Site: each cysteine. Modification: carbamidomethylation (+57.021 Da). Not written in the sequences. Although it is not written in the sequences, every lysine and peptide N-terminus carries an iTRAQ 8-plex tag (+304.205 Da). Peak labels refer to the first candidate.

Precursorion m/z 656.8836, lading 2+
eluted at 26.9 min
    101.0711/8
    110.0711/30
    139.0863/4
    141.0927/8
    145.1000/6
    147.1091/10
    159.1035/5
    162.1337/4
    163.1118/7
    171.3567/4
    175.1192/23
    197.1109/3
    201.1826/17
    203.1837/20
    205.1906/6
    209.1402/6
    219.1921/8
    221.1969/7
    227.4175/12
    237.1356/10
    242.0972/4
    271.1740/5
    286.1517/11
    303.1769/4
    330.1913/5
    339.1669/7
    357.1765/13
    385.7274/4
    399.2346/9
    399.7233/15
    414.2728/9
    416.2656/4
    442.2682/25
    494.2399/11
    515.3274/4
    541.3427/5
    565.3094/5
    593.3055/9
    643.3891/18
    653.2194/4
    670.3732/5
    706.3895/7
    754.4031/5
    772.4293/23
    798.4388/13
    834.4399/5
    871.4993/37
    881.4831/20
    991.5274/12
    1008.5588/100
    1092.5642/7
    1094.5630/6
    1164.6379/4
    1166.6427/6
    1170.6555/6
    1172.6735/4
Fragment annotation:
y1: 175.1192
y2: 303.1769
y3: 416.2656
y4: 515.3274
y5: 643.3891
y6: 772.4293
y7: 871.4993
b1: 442.2682
b2: 541.3427
b3: 670.3732
b4: 798.4388
b4²⁺: 399.7233
y2-NH3: 286.1517
y3-NH3: 399.2346
a1: 414.2728
internal VEQ-H2O: 339.1669
internal VEQ: 357.1765
imm. Q: 101.0711
imm. H: 110.0711
Proposed peptide: HVEQVLQR
Conf.: 99%
Mods: only the fixed ones; Chemical formula: C50[13C]7H97N18[15N]O16; Calculated mass: 1311.7566 Da; Bonds covered: 7 of 7; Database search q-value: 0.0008; Source protein: Tyrosine-protein phosphatase non-receptor type 23 (PTPN23, A0A452E193); Position in protein: 1433-1440; Measured neutral mass: 1311.753 Da; Residues whose order the peaks leave open: none

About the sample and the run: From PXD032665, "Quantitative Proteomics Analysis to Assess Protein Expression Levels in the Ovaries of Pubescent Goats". Organism(s): Capra hircus. The sample: strain: Anhui white goat; material: ovary; itraq mix: prepubertal and pubertal ovaries. Digested with trypsin. MS instrument: Q Exactive HF.